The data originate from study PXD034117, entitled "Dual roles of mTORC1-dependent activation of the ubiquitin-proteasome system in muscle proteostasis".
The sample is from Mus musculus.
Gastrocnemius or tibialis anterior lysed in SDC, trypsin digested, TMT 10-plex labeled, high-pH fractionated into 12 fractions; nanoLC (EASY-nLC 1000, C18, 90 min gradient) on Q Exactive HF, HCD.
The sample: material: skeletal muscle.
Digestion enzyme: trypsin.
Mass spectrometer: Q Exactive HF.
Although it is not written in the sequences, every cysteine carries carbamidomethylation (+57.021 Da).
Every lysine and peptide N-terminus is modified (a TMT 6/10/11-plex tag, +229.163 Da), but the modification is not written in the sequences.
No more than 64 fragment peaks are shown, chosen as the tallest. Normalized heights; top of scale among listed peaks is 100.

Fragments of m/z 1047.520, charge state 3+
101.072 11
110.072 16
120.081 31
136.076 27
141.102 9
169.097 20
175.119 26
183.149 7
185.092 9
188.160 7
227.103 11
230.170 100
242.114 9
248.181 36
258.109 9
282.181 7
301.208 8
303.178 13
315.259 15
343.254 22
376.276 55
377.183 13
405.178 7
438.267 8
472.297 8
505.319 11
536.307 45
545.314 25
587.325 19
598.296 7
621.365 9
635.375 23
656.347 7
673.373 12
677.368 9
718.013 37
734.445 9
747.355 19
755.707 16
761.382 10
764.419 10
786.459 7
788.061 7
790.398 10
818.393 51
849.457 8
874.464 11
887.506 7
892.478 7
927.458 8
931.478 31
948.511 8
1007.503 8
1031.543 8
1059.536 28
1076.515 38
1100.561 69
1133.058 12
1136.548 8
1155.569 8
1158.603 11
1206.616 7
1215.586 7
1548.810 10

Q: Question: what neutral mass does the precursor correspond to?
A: First m/z − 1.00728, then × 3: 3139.538 Da.

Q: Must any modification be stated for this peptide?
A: No, none to report.

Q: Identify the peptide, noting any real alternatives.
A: LEDCALQVSPSGYYLDPELSLEEQR, very strong, 99%

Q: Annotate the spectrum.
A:
ion	m/z
Imm-Q	101.072
Imm-Y	136.076
y1	175.119
tag ion	230.170
int(PSG)	242.114
y2	303.178
a1	315.259
b1	343.254
int(PSGY)	405.178
b2	472.297
b3	587.325
b4	747.355
y6	761.382
a5	790.398
b5	818.393
y7	874.464
b6	931.478
a7	1031.543
b7	1059.536
y9	1100.561
b8	1158.603
y10	1215.586

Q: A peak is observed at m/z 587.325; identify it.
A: That peak, m/z 587.325, is b3: the first 3 residues (LED), charge 1+.